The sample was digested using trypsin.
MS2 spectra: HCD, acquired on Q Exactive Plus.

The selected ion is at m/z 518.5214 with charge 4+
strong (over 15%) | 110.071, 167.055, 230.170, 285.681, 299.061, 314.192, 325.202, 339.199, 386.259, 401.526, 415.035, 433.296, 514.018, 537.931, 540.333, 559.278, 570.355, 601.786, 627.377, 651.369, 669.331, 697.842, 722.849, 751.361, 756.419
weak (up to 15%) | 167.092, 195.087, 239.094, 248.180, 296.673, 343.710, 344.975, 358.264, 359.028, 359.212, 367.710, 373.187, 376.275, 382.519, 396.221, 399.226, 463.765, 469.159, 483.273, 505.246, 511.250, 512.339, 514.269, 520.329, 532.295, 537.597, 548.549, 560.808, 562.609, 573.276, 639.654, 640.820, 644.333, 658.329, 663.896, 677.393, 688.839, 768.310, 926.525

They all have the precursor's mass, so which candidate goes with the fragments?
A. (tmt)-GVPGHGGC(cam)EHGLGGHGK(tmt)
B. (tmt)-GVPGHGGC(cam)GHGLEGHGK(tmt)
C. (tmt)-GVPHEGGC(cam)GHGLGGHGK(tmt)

It is B, (tmt)-GVPGHGGC(cam)GHGLEGHGK(tmt). The b and y ion matches total 20 for A, 29 for B and 10 for C.

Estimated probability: 0.99
Ions assigned: 110.071 is Imm-H; 167.092 is internal GH-28; 195.087 is internal GH; 230.170 is tag ion; 285.681 is y3^2; 314.192 is y4^2; 339.199 is b5^2; 358.264 is a2; 367.710 is b6^2; 376.275 is y1; 382.519 is b10^3; 386.259 is b2; 396.221 is b7^2; 401.526 is b11^3; 433.296 is y2; 463.765 is y7^2; 511.250 is y13^3; 512.339 is a4; 514.018 is precursor-18^4; 514.269 is precursor-17^4; 532.295 is y8^2; 540.333 is b4; 560.808 is y9^2; 562.609 is y15^3; 570.355 is y3; 573.276 is b10^2; 601.786 is b11^2; 627.377 is y4; 640.820 is y10^2; 658.329 is b12^2; 669.331 is y11^2; 677.393 is b5; 688.839 is y12-18^2; 697.842 is y12^2; 722.849 is b13^2; 751.361 is b14^2; 756.419 is y5; 926.525 is y7